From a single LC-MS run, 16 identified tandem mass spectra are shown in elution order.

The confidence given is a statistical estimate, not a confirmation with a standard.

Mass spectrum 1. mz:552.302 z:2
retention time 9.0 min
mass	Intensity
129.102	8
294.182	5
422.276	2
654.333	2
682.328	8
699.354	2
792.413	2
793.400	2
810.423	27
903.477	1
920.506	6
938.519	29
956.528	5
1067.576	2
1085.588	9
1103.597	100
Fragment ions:
294.18 → y_2 +KF
422.28 → y_3 +K
682.33 → b_6
810.42 → b_7 +K
938.52 → b_8 +K
792.41 → b_7-H2O
793.40 → b_7-NH3
920.51 → b_8-H2O
654.33 → a_6
1103.60 → prec
Leading candidate: RTHTGEKKF
Probability correct: 0.90
Formula: C48H78N16O14; Backbone bonds with an ion: 3 of 8; Neutral mass: 1102.589 Da

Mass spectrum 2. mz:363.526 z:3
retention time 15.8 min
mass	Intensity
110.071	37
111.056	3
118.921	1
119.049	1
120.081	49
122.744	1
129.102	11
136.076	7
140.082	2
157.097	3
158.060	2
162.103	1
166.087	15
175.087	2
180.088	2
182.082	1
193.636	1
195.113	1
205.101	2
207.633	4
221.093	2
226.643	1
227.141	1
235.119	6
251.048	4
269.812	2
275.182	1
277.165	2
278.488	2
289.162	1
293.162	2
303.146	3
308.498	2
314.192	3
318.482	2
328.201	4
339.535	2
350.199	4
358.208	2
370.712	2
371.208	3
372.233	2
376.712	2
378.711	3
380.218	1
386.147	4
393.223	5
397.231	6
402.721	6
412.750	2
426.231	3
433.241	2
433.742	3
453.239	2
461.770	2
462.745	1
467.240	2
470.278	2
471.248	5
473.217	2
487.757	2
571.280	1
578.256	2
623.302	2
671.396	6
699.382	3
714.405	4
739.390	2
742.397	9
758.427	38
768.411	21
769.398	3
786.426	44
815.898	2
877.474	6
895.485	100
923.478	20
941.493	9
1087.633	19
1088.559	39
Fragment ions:
166.09 → y_1 +F
303.15 → y_2 +H
578.26 → y_5 +STS
207.63 → b_3²⁺ +RTR
350.20 → b_6²⁺ +PST
786.43 → b_7 +S
923.48 → b_8 +H
473.22 → y_4-H2O
397.23 → b_3-NH3
768.41 → b_7-H2O
769.40 → b_7-NH3
453.24 → b_8-H2O²⁺
758.43 → a_7
895.49 → a_8
1088.56 → prec
110.07 → immonium H
120.08 → immonium F
Leading candidate: RTRPSTSHF
Probability correct: 0.99
Formula: C46H73N17O14; Backbone bonds with an ion: 5 of 8; Neutral mass: 1087.556 Da

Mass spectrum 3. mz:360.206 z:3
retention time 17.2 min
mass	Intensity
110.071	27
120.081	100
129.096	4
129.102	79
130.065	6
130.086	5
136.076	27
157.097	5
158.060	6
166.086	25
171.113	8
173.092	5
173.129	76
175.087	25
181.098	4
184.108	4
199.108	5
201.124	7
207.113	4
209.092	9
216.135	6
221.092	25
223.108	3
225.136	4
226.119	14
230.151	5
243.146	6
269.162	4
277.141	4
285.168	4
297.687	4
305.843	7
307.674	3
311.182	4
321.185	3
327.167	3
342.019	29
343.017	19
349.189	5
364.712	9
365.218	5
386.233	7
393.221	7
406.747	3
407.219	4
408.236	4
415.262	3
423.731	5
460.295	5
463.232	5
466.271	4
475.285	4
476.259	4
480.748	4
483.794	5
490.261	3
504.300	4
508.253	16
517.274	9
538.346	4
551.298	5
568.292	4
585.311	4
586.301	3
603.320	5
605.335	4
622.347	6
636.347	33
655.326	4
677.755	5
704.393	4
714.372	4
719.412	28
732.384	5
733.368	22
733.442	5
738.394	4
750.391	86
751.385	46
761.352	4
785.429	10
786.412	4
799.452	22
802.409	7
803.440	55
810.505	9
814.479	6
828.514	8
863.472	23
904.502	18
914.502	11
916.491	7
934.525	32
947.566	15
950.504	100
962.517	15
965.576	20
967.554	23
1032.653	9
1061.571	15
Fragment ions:
166.09 → y_1 +F
223.11 → y_2 +G
508.25 → y_4 +RE
636.35 → y_5 +K
750.39 → y_6 +N
863.47 → y_7 +L
950.50 → y_8 +S
216.14 → b_2 +KS
732.38 → y_6-H2O
733.37 → y_6-NH3
423.73 → y_7-NH3²⁺
199.11 → b_2-NH3
120.08 → immonium F
Leading candidate: KSLNKREGF
Probability correct: 0.99
Formula: C47H79N15O14; Backbone bonds with an ion: 7 of 8; Neutral mass: 1077.596 Da

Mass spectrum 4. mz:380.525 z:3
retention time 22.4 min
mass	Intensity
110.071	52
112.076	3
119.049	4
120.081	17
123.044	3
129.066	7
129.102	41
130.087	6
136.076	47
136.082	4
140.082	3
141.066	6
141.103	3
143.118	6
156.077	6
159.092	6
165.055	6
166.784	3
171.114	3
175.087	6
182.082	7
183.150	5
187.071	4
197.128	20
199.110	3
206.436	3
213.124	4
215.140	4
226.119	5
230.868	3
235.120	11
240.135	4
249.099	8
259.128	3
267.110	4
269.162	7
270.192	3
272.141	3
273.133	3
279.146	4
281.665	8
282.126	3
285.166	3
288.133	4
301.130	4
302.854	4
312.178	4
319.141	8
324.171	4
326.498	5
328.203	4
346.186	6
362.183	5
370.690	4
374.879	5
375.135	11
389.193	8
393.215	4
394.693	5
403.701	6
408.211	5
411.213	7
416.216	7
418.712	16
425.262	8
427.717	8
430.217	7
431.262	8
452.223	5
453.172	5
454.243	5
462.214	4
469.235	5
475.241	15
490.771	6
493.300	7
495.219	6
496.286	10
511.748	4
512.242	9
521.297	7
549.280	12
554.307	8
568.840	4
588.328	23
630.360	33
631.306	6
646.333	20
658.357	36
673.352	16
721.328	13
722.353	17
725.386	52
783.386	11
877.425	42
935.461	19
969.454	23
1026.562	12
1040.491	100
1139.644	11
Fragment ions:
182.08 → y_1 +Y
319.14 → y_2 +H
475.24 → y_3 +R
588.33 → y_4 +L
725.39 → y_5 +H
427.72 → y_6²⁺ +E
969.45 → y_7 +D
1040.49 → y_8 +A
171.11 → b_2 +VA
411.21 → b_7²⁺
301.13 → y_2-H2O
418.71 → y_6-H2O²⁺
511.75 → y_8-H2O²⁺
143.12 → a_2
453.17 → ADEH internal
495.22 → DEHL internal
110.07 → immonium H
136.08 → immonium Y
Leading candidate: VADEHLRHY
Probability correct: 0.99
Formula: C50H74N16O15; Backbone bonds with an ion: 8 of 8; Neutral mass: 1138.553 Da

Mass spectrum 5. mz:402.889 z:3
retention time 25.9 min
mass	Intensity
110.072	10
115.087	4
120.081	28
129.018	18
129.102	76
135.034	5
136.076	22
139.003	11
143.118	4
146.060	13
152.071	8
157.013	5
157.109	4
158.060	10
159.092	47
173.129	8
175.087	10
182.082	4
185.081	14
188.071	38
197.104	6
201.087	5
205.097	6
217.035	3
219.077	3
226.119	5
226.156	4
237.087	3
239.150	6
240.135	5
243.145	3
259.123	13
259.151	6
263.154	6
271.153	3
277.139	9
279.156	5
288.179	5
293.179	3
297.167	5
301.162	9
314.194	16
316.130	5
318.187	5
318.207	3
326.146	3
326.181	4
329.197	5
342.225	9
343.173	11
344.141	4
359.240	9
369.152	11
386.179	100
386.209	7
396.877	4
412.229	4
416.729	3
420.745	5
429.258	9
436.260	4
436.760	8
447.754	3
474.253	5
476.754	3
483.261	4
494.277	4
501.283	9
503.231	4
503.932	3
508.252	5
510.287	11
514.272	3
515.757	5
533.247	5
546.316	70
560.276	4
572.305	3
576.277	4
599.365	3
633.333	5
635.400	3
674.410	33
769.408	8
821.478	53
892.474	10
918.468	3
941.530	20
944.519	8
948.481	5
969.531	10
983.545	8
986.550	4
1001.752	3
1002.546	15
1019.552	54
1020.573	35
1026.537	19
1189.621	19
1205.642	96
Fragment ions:
205.10 → y_1 +W
546.32 → y_4 +GRK
674.41 → y_5 +K
821.48 → y_6 +F
271.15 → b_3 +RGG
386.18 → b_4 +D
533.25 → b_5 +F
329.20 → y_5-NH3²⁺
197.10 → b_2-NH3
369.15 → b_4-NH3
185.08 → b_4-NH3²⁺
342.23 → KGR internal
120.08 → immonium F
159.09 → immonium W
Leading candidate: RGGDFKGRKW
Probability correct: 0.99
Formula: C54H83N19O13; Backbone bonds with an ion: 5 of 9; Neutral mass: 1205.645 Da

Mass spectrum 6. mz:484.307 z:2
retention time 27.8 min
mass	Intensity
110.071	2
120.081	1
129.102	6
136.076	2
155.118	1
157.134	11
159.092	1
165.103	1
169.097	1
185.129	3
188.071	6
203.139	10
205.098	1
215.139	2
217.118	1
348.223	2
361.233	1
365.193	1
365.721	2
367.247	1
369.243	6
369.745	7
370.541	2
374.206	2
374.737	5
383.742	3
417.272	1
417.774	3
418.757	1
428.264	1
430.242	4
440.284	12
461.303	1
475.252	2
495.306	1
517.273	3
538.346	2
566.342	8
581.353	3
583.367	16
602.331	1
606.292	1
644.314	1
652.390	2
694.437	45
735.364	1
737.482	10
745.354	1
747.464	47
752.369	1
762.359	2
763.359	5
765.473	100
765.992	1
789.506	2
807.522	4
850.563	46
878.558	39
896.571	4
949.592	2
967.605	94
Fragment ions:
203.14 → y_2 +IA
367.25 → b_3 +LPR
495.31 → b_5 +GA
566.34 → b_6 +A
694.44 → b_7 +K
765.47 → b_8 +A
878.56 → b_9 +I
185.13 → y_2-H2O
747.46 → b_8-H2O
538.35 → a_6
737.48 → a_8
850.56 → a_9
967.61 → prec
581.35 → PRGAAK internal
Leading candidate: LPRGAAKAIA
Probability correct: 0.99
Formula: C43H78N14O11; Backbone bonds with an ion: 6 of 9; Neutral mass: 966.599 Da

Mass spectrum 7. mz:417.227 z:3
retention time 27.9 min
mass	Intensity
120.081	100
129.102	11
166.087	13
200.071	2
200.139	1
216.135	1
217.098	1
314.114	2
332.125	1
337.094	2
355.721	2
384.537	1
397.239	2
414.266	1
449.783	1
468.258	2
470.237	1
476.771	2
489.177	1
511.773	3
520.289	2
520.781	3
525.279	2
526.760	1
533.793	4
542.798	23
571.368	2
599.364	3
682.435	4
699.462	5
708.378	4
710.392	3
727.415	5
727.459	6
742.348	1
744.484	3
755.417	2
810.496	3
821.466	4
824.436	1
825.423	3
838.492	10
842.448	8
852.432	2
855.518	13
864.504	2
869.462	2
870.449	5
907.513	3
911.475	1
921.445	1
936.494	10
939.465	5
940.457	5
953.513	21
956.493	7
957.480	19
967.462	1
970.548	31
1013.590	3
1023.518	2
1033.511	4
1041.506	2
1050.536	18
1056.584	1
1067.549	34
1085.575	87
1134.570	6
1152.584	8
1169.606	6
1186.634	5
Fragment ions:
166.09 → y_1 +F
216.14 → b_2 +KS
727.46 → b_6
855.52 → b_7 +Q
970.55 → b_8 +D
542.80 → b_9²⁺ +N
355.72 → b_6-NH3²⁺
838.49 → b_7-NH3
953.51 → b_8-NH3
476.77 → b_8-H2O²⁺
533.79 → b_9-H2O²⁺
699.46 → a_6
120.08 → immonium F
Leading candidate: KSKRNLQDNF
Probability correct: 0.99
Formula: C53H88N18O17; Backbone bonds with an ion: 5 of 9; Neutral mass: 1248.659 Da

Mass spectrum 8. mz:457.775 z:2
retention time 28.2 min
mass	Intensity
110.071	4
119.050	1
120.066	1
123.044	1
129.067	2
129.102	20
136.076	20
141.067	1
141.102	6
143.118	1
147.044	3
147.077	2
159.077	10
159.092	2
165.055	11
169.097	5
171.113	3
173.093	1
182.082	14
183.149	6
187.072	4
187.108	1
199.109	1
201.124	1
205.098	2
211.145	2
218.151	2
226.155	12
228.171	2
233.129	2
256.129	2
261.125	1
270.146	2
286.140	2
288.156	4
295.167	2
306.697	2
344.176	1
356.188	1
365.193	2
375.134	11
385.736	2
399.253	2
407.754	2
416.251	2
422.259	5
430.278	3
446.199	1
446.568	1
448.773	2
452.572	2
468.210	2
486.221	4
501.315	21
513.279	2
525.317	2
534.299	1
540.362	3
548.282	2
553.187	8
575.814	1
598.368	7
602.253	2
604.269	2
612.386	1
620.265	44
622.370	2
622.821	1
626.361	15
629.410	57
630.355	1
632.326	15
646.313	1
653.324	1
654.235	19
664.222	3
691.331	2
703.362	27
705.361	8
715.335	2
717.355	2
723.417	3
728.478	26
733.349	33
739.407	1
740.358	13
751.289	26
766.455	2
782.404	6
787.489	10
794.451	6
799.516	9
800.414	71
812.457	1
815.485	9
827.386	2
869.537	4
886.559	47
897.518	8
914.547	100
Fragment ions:
430.28 → y_4
501.32 → y_5 +A
629.41 → y_6 +K
728.48 → y_7 +V
799.52 → y_8 +A
187.07 → b_2 +DA
286.14 → b_3 +V
612.39 → y_6-NH3
306.70 → y_6-NH3²⁺
199.11 → b_4-NH3²⁺
159.08 → a_2
448.77 → prec-H2O²⁺
914.55 → prec
Leading candidate: DAVKARLAA
Probability correct: 0.95
Formula: C39H71N13O12; Backbone bonds with an ion: 5 of 8; Neutral mass: 913.535 Da

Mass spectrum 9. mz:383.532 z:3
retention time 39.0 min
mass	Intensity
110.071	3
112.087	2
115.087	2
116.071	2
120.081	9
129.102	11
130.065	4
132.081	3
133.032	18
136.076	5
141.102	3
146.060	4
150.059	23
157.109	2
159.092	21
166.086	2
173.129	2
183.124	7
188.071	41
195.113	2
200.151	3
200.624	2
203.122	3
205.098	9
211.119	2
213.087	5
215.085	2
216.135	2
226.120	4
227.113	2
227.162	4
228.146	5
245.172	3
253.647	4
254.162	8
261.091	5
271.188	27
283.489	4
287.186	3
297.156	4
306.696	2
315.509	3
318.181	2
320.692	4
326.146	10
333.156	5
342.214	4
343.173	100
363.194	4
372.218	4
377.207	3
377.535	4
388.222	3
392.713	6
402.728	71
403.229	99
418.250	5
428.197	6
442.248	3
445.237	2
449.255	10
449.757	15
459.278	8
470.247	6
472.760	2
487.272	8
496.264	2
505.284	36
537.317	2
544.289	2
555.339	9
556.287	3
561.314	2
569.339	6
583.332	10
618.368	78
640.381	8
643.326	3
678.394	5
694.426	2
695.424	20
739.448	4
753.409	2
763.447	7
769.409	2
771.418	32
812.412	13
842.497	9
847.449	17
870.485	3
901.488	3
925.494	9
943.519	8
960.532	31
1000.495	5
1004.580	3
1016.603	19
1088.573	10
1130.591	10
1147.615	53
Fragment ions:
150.06 → y_1 +M
216.14 → b_2 +KS
569.34 → b_6
640.38 → b_7 +A
320.69 → b_7²⁺
771.42 → b_8 +M
870.49 → b_9 +V
261.09 → y_2-H2O
753.41 → b_8-H2O
377.21 → b_8-H2O²⁺
842.50 → a_9
Leading candidate: KSKPGAAMVEM
Probability correct: 0.90
Formula: C48H85N13O15S2; Backbone bonds with an ion: 6 of 10; Neutral mass: 1147.574 Da

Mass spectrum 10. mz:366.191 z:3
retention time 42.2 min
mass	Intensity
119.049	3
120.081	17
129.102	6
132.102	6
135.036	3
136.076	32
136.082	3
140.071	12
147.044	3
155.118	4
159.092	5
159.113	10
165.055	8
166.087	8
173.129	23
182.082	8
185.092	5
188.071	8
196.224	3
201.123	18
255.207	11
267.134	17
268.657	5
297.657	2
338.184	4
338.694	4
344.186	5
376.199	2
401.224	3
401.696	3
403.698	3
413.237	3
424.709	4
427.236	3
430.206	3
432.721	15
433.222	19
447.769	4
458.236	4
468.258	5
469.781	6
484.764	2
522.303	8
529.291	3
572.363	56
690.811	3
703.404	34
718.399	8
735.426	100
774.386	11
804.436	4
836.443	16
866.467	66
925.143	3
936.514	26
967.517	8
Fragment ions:
182.08 → y_1 +Y
338.18 → y_2 +R
522.30 → y_4 +AL
735.43 → y_6 +GR
866.47 → y_7 +M
967.52 → y_8 +T
718.40 → y_6-NH3
136.08 → immonium Y
Leading candidate: ETMGRALRY
Probability correct: 0.99
Formula: C46H77N15O14S; Backbone bonds with an ion: 6 of 8; Neutral mass: 1095.551 Da

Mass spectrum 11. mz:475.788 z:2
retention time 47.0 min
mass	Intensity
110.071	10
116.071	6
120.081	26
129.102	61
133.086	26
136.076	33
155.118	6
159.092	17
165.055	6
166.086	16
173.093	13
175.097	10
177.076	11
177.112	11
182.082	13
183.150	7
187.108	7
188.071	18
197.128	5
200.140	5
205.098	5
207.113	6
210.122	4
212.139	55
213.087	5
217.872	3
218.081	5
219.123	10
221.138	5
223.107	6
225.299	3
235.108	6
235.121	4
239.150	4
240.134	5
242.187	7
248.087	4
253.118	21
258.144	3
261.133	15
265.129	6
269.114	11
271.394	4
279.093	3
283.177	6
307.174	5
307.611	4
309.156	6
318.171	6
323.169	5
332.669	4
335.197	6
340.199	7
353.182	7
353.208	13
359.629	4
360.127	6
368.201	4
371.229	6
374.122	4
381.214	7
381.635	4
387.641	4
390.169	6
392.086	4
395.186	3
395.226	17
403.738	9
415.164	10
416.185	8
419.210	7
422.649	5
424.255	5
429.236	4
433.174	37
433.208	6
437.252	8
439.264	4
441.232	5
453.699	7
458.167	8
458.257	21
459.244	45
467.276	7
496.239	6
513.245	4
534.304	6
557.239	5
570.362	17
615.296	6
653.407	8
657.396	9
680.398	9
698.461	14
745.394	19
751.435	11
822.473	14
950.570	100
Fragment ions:
166.09 → y_1 +F
253.12 → y_2 +S
381.21 → y_3 +K
680.40 → y_6 +SVL
751.44 → y_7 +A
822.47 → y_8 +A
200.14 → b_2 +KA
570.36 → b_6
698.46 → b_7 +K
235.11 → y_2-H2O
340.20 → b_4-H2O
439.26 → b_5-H2O
467.28 → prec-NH3²⁺
950.57 → prec
120.08 → immonium F
Leading candidate: KAASVLKSF
Probability correct: 0.99
Formula: C44H75N11O12; Backbone bonds with an ion: 6 of 8; Neutral mass: 949.561 Da

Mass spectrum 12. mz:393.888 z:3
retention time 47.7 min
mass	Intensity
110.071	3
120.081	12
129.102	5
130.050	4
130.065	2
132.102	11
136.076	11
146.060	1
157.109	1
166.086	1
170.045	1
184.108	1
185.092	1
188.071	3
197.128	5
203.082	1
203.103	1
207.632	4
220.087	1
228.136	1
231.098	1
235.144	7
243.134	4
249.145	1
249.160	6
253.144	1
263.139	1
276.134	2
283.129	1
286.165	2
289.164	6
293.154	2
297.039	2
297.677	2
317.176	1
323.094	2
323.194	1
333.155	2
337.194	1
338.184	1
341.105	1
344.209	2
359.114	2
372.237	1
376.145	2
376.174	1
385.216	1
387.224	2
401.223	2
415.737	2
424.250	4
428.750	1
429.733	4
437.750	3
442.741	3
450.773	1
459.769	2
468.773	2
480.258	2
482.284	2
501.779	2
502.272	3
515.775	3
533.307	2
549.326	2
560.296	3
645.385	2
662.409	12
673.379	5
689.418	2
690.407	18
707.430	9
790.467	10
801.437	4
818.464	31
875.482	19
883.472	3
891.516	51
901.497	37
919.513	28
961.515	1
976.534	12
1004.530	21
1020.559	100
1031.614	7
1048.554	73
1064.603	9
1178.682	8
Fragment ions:
132.10 → y_1 +L
207.63 → b_3²⁺ +RTR
289.16 → b_4²⁺ +Y
690.41 → b_5 +I
818.46 → b_6 +Q
919.51 → b_7 +T
1048.55 → b_8 +E
243.13 → y_2-H2O
560.30 → b_4-NH3
673.38 → b_5-NH3
337.19 → b_5-NH3²⁺
801.44 → b_6-NH3
401.22 → b_6-NH3²⁺
901.50 → b_7-H2O
515.78 → b_8-H2O²⁺
662.41 → a_5
790.47 → a_6
891.52 → a_7
1020.56 → a_8
136.08 → immonium Y
Leading candidate: RTRYIQTEL
Probability correct: 0.99
Formula: C51H86N16O16; Backbone bonds with an ion: 6 of 8; Neutral mass: 1178.642 Da

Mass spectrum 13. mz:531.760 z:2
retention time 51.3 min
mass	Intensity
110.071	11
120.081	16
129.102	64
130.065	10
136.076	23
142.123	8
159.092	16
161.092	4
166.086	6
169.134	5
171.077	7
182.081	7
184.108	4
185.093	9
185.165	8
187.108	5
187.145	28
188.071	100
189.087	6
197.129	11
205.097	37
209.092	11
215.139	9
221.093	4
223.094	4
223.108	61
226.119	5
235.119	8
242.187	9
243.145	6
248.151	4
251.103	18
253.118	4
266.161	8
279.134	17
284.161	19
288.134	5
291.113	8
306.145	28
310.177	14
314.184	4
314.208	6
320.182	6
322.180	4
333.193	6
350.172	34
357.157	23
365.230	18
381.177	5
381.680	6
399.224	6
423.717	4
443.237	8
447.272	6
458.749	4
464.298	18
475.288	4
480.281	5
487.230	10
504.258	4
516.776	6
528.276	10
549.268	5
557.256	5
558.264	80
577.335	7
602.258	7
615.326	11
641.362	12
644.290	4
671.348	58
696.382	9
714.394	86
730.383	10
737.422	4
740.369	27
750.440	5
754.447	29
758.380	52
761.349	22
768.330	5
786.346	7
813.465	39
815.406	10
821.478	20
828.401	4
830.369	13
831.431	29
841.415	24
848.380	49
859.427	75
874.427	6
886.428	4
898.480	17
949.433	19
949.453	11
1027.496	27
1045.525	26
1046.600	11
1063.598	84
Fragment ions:
205.10 → y_1 +W
333.19 → y_2 +K
549.27 → y_4 +SE
761.35 → y_6 +PD
381.18 → y_6²⁺
848.38 → y_7 +S
949.43 → y_8 +T
215.14 → b_2 +LT
399.22 → b_4 +SP
830.37 → y_7-H2O
197.13 → b_2-H2O
284.16 → b_3-H2O
187.15 → a_2
159.09 → immonium W
Leading candidate: LTSPDSEKW
Probability correct: 0.90
Formula: C47H71N11O17; Backbone bonds with an ion: 7 of 8; Neutral mass: 1061.505 Da
Likely also present: SYVHKVPSF (2+), giving y_1 166.09, b_2 251.10, y_2 253.12, b_3 350.17, b_4 487.23, y_5 577.34, b_5 615.33, b_6 714.39, y_7 813.47, b_8 898.48

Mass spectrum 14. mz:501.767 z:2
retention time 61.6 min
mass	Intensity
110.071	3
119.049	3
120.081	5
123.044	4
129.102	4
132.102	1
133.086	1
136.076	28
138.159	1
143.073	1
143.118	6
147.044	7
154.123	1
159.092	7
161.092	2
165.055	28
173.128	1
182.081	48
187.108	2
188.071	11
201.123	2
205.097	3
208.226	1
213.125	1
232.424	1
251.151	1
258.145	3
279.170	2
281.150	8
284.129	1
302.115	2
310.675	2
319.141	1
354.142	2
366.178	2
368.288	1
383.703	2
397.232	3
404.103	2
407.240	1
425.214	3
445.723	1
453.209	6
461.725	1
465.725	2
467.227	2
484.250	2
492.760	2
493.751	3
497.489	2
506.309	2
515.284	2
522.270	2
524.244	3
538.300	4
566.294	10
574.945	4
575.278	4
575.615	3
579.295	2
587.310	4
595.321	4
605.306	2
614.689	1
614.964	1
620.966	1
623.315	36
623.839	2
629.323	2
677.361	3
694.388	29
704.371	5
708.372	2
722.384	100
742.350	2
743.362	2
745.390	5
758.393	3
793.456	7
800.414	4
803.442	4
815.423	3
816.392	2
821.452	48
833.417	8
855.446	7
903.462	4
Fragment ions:
182.08 → y_1 +Y
281.15 → y_2 +V
903.46 → y_8
201.12 → b_2 +VT
453.21 → b_4 +DH
566.29 → b_5 +L
623.32 → b_6 +G
722.38 → b_7 +V
821.45 → b_8 +V
605.31 → b_6-H2O
704.37 → b_7-H2O
803.44 → b_8-H2O
173.13 → a_2
425.21 → a_4
538.30 → a_5
595.32 → a_6
694.39 → a_7
793.46 → a_8
492.76 → prec-H2O²⁺
251.15 → HL internal
354.14 → TDH internal
366.18 → DHL internal
407.24 → HLGV internal
467.23 → TDHL internal
110.07 → immonium H
136.08 → immonium Y
Leading candidate: VTDHLGVVY
Probability correct: 0.99
Formula: C46H71N11O14; Backbone bonds with an ion: 7 of 8; Neutral mass: 1001.519 Da

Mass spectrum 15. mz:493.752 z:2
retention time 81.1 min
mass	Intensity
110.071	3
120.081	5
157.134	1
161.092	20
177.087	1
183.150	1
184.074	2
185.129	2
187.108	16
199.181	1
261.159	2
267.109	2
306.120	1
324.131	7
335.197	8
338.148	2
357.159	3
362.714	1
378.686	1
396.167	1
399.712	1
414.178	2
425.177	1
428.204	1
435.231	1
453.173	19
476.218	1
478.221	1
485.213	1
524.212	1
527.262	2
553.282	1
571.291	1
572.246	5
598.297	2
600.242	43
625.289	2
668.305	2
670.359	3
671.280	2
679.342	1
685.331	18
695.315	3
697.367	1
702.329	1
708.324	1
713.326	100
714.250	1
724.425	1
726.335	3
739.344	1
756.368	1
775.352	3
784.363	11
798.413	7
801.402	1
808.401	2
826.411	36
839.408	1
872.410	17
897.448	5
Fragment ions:
161.09 → y_2 +AA
324.13 → b_3 +DAH
453.17 → b_4 +E
600.24 → b_5 +F
713.33 → b_6 +L
826.41 → b_7 +I
897.45 → b_8 +A
306.12 → b_3-H2O
695.32 → b_6-H2O
808.40 → b_7-H2O
425.18 → a_4
572.25 → a_5
685.33 → a_6
798.41 → a_7
157.13 → IA-CO internal
185.13 → IA internal
261.16 → FL internal
267.11 → HE internal
338.15 → AHE internal
396.17 → HEF-H2O internal
414.18 → HEF internal
485.21 → AHEF internal
527.26 → HEFL internal
110.07 → immonium H
120.08 → immonium F
Leading candidate: DAHEFLIAA
Probability correct: 0.99
Formula: C45H67N11O14; Backbone bonds with an ion: 6 of 8; Neutral mass: 985.489 Da

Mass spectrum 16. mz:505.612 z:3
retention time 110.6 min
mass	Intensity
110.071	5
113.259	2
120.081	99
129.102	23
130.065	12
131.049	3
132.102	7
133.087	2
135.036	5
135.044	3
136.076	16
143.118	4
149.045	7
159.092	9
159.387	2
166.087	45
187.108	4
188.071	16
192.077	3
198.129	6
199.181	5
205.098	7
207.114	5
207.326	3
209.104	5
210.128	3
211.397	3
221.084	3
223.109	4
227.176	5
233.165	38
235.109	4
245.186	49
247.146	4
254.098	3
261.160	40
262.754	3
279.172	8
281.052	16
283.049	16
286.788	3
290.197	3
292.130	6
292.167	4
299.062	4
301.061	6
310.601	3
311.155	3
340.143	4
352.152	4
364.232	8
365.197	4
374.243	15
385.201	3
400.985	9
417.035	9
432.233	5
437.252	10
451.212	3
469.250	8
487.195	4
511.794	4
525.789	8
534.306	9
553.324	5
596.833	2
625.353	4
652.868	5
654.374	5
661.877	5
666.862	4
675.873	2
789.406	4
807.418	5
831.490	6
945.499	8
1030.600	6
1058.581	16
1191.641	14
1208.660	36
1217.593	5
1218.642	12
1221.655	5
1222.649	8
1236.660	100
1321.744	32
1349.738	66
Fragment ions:
166.09 → y_1 +F
279.17 → y_2 +L
831.49 → y_6
292.17 → b_2 +KY
469.25 → b_7²⁺
525.79 → b_8²⁺ +L
1236.66 → b_9 +W
1349.74 → b_10 +L
261.16 → y_2-H2O
1218.64 → b_9-H2O
666.86 → b_10-NH3²⁺
1208.66 → a_9
1321.74 → a_10
553.32 → PRLW internal
120.08 → immonium F
136.08 → immonium Y
159.09 → immonium W
Leading candidate: KYYQTPRLWLF
Probability correct: 0.99
Formula: C76H107N17O16; Backbone bonds with an ion: 6 of 10; Neutral mass: 1513.814 Da

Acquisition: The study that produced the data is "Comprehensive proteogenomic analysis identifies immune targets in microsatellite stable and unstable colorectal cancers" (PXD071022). This one is from Homo sapiens. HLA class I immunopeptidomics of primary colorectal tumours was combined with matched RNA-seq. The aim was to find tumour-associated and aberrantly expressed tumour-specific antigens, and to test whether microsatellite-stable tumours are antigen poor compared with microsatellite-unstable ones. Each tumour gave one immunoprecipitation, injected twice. The sample: material: primary tumor tissue (colon); clinical group: colorectal adenocarcinoma; extract: HLA class I peptides (W6/32 immunoprecipitation). Data were acquired on peptides that had not been treated with a protease. Acquisition instrument: Orbitrap Ascend.